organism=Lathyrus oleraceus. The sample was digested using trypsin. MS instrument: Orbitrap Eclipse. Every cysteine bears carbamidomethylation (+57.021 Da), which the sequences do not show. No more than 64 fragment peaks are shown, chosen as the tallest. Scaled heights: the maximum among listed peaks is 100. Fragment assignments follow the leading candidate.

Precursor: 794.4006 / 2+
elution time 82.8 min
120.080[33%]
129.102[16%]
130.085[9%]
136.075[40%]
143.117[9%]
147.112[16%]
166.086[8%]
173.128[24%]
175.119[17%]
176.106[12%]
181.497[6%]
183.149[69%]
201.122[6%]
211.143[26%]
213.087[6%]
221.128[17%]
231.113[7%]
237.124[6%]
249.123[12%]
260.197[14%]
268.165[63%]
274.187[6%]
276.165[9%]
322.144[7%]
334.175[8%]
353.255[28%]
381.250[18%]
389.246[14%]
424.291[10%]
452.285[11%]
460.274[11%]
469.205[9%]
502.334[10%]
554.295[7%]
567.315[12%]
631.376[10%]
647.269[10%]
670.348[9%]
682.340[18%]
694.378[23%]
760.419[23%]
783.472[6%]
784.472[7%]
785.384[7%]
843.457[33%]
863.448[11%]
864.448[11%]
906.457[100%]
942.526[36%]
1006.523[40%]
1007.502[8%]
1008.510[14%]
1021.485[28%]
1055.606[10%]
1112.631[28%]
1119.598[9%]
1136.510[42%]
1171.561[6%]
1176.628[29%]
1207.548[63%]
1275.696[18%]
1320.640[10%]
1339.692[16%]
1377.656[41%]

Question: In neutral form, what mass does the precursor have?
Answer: 1586.787 Da, found by subtracting 1.00728 from the m/z and multiplying the difference by 2.

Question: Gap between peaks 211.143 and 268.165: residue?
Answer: The step is 57.022; glycine (G) has residue mass 57.021 and matches it.

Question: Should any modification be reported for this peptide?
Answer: No modifications to list.

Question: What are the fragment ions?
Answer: Imm-F = 120.080, y1-H2O = 129.102, y1-NH3 = 130.085, y1 = 147.112, a2 = 183.149, b2 = 211.143, internal-DP = 213.087, y2 = 260.197, b3 = 268.165, a4 = 353.255, b4 = 381.250, a5 = 424.291, b5 = 452.285, y4 = 460.274, b6 = 567.315, internal-PDSFAE = 647.269, b7 = 682.340, y6 = 694.378, y8 = 906.457, y9 = 1021.485, y10 = 1136.510, y11 = 1207.548, y12 = 1320.640, y13 = 1377.656

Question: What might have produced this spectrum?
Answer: PLGLADDPDSFAELK
Estimated confidence: 0.99
Other candidates: n/a

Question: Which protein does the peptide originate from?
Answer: Chlorophyll a-b binding protein 215, chloroplastic (CAB215, P27520, Pisum sativum), residues 196 to 210; the same sequence is also encoded elsewhere (other genes: 1).

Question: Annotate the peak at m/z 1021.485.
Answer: Peak at m/z 1021.485, assigned y9: the last 9 residues (DPDSFAELK), charge 1+.